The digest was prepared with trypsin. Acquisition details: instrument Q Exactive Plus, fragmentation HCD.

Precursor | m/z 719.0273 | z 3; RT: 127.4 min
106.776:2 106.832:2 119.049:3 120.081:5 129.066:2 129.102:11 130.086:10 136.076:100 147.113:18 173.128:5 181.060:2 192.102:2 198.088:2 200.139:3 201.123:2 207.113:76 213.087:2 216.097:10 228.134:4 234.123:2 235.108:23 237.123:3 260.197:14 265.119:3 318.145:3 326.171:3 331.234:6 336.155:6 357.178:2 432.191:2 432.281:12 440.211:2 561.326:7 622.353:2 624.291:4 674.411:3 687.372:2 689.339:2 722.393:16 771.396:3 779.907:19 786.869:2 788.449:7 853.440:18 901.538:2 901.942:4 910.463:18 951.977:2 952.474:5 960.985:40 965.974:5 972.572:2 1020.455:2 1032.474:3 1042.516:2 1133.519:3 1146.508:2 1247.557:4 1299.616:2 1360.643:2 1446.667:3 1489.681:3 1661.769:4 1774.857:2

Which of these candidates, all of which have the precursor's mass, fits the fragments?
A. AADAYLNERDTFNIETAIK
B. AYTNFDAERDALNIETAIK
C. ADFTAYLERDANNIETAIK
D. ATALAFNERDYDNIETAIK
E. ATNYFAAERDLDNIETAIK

(B)

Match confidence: 0.99
Fragment matches:
imm F	120.08
y1-H2O	129.10
y1-NH3	130.09
imm Y	136.08
y1	147.11
int TN-H2O	198.09
int LN-CO	200.14
a2	207.11
int TN	216.10
int LN	228.13
b2	235.11
int YT-CO	237.12
y2	260.20
int YT	265.12
b3-H2O	318.15
y3	331.23
b3	336.16
int NIE	357.18
b4-H2O	432.19
y4	432.28
y5	561.33
y11^2+	622.35
y6	674.41
y13^2+	722.39
y14-NH3^2+	771.40
y14^2+	779.91
y7	788.45
y15^2+	853.44
y8	901.54
y16-NH3^2+	901.94
y16^2+	910.46
y17-H2O^2+	951.98
y17-NH3^2+	952.47
y17^2+	960.99
y9	972.57
y18^2+	1042.52